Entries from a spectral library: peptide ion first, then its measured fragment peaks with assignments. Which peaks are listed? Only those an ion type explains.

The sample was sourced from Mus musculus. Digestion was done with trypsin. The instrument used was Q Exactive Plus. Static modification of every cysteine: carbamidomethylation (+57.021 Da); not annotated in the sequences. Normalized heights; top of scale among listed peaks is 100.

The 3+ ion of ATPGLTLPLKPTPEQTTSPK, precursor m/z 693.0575
peak 1424.775 18.6 = y13+ M+1
peak 1423.768 15.9 = y13+
peak 1213.647 4.9 = y11+
peak 1085.548 100.0 = y10+
peak 1067.529 5.9 = y10-H2O+
peak 988.494 6.2 = y9+
peak 953.042 18.7 = y18++
peak 905.009 20.0 = y17++ M+1
peak 904.509 15.5 = y17++
peak 887.446 35.4 = y8+
peak 819.457 4.5 = y15++
peak 768.933 7.8 = y14++
peak 712.391 22.9 = y13++
peak 607.324 15.8 = y11++
peak 598.321 3.8 = y11-H2O++
peak 543.279 5.6 = y10++
peak 482.296 15.3 = internal-PGLTL
peak 444.227 4.4 = y8++
peak 436.290 4.0 = internal-PLKP
peak 369.213 14.5 = internal-TPGL
peak 339.238 24.4 = internal-PLK
peak 268.165 21.4 = internal-PGL
peak 244.165 17.1 = y2+
peak 242.185 3.9 = internal-LK
peak 215.137 6.2 = internal-LT
peak 211.143 23.4 = internal-LP
peak 199.107 3.9 = internal-TP
peak 183.148 16.6 = internal-LP-CO
peak 173.092 6.3 = b2+
peak 171.112 5.1 = internal-GL
peak 155.081 33.6 = b2-H2O+
peak 147.111 4.9 = y1+
peak 145.097 7.4 = a2+
Match confidence: very high, 99%

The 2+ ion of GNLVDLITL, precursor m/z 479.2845
peak 612.331 2.2 = b6+
peak 595.310 4.0 = b6-NH3+
peak 499.255 1.6 = b5+
peak 367.198 4.2 = b4-NH3+
peak 342.203 2.2 = internal-DLI
peak 328.224 4.0 = y3-H2O+
peak 328.187 10.5 = internal-LVD
peak 285.156 14.5 = b3+
peak 257.162 4.2 = a3+
peak 233.150 37.1 = y2+
peak 229.119 6.8 = internal-DL
peak 227.176 1.7 = internal-LI
peak 215.141 5.7 = y2-H2O+
peak 201.125 2.3 = internal-DL-CO
peak 199.180 3.8 = internal-LI-CO
peak 172.072 21.7 = b2+
peak 155.045 4.2 = b2-NH3+
peak 132.102 26.9 = y1+
peak 86.097 100.0 = imm. L/I
peak 74.061 28.7 = imm. T
peak 72.082 22.8 = imm. V
Match confidence: very high, 99%